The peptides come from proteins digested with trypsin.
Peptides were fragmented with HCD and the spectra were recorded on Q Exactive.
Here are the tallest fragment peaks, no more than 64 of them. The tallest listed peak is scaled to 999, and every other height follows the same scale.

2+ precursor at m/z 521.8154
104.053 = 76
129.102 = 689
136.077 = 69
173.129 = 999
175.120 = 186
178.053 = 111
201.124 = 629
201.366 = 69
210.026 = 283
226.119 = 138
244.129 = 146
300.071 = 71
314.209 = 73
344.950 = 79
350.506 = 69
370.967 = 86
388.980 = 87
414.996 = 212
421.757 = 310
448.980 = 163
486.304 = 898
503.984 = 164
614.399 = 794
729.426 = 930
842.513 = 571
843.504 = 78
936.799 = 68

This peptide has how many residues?
Length: 9 residues.

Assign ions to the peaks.
175.120 → y1
486.304 → y4
614.399 → y5
729.426 → y6
842.513 → y7
421.757 → y7++
201.124 → b2
314.209 → b3
173.129 → a2
244.129 → int. DK

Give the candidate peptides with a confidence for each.
SLIDKPITR
Match confidence: very high, 99%